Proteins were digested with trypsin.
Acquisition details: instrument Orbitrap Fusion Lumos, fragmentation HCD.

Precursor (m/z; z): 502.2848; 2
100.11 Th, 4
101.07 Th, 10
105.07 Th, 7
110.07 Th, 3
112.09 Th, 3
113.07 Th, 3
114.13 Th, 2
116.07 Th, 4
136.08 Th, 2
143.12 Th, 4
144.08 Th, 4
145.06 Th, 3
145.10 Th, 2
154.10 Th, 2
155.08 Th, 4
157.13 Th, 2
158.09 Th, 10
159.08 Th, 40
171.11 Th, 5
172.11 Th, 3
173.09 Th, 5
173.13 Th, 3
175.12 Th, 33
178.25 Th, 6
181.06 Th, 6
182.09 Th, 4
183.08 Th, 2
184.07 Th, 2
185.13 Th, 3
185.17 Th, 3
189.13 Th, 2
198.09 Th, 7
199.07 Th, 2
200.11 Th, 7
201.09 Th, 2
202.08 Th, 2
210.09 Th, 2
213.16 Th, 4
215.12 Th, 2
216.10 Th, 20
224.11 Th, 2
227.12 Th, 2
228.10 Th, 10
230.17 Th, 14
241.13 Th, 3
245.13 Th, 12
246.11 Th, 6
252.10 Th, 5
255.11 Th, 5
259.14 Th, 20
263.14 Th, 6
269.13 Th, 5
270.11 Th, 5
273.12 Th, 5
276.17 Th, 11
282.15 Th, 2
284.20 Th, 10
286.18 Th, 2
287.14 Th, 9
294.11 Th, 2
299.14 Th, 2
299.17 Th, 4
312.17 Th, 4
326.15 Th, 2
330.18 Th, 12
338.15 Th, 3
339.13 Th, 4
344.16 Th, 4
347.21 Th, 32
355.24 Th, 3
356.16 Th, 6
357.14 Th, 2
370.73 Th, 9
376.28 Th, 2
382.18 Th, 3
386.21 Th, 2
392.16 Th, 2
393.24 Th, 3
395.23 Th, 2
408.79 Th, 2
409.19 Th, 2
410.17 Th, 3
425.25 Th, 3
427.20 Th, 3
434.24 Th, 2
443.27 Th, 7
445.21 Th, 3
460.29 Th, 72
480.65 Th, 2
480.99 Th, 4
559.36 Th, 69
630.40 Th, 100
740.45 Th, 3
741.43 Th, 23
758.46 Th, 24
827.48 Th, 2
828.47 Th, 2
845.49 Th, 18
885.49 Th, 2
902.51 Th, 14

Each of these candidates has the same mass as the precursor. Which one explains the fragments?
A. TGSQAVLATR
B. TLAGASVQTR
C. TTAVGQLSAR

Option A, TGSQAVLATR. Counting the matched b and y ions gives 12 for A, 4 for B and 2 for C.

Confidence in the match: almost certain
Fragment matches: 101.07 is Imm-Q, 112.09 is Imm-R-17, 143.12 is internal AV-28, 145.06 is internal GS, 145.10 is internal AT-28, 155.08 is internal AT-18, 157.13 is internal LA-28, 158.09 is y1-17, 159.08 is b2, 171.11 is internal AV, 172.11 is internal QA-28, 173.09 is internal AT, 175.12 is y1, 185.13 is internal LA, 185.17 is internal VL-28, 198.09 is internal SQ-18, 200.11 is internal QA, 213.16 is internal VL, 216.10 is internal SQ, 228.10 is b3-18, 246.11 is b3, 255.11 is internal GSQ-18, 259.14 is y2-17, 269.13 is internal SQA-18, 273.12 is internal GSQ, 276.17 is y2, 284.20 is internal AVL, 286.18 is internal LAT, 287.14 is internal SQA, 299.17 is internal QAV, 330.18 is y3-17, 344.16 is internal GSQA, 347.21 is y3, 355.24 is internal AVLA, 356.16 is b4-18, 357.14 is b4-17, 370.73 is y7-18^2+, 386.21 is internal SQAV, 427.20 is b5-18, 443.27 is y4-17, 445.21 is b5, 460.29 is y4, 559.36 is y5, 630.40 is y6, 740.45 is y7-18, 741.43 is y7-17, 758.46 is y7, 827.48 is y8-18, 828.47 is y8-17, 845.49 is y8, 885.49 is y9-17, 902.51 is y9